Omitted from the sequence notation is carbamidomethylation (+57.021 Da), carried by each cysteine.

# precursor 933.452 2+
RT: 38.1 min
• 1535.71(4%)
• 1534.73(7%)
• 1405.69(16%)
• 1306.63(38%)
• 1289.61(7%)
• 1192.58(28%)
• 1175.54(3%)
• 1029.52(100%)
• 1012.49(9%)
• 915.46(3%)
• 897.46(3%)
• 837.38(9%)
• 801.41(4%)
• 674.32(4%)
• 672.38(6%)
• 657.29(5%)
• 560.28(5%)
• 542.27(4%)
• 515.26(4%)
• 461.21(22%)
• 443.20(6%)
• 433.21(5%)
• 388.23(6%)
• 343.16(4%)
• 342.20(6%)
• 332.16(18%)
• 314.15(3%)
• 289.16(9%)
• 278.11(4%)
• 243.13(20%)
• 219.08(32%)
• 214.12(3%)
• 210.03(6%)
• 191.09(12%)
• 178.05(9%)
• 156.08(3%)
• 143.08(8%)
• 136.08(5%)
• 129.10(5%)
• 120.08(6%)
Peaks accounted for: 289.16 y2 +RN, 388.23 y3 +V, 672.38 y6 +NGI, 1029.52 y9 +PME, 515.26 y9^2, 1192.58 y10 +Y, 1306.63 y11 +N, 1405.69 y12 +V, 1534.73 y13 +E, 219.08 b2 +SM, 332.16 b3 +L, 461.21 b4 +E, 560.28 b5 +V, 674.32 b6 +N, 837.38 b7 +Y, 1012.49 y9-17, 1175.54 y10-17, 1289.61 y11-17, 314.15 b3-18, 443.20 b4-18, 542.27 b5-18, 657.29 b6-17, 191.09 a2, 433.21 a4, 214.12 int(VN), 243.13 int(LE), 278.11 int(NY), 342.20 int(LEV), 343.16 int(EVN), 136.08 immonium Y
Proposed peptide: SMLEVNYPMENGIVRN, confident, 99%
Monoisotopic mass: 1864.8812 Da
Intensity explained: 89%
Bond coverage: 9 of 15
Source protein: Actin-related protein 2 (ACTR2, P61160)
Protein positions: 66-81
Observed mass: 1864.889 Da

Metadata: The origin of the sample is Homo sapiens. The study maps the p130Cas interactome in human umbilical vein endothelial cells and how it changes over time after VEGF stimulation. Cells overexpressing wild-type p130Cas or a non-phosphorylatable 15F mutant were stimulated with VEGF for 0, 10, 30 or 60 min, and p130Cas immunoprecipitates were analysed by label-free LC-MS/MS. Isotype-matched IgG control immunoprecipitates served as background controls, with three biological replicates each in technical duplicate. Experimental condition: strain: HUVEC; material: endothelial cell lysate immunoprecipitate; treatment: VEGF; time: 60 min; method: nanoLC-MS/MS Q Exactive, label-free DDA. MS/MS fragmentation: HCD.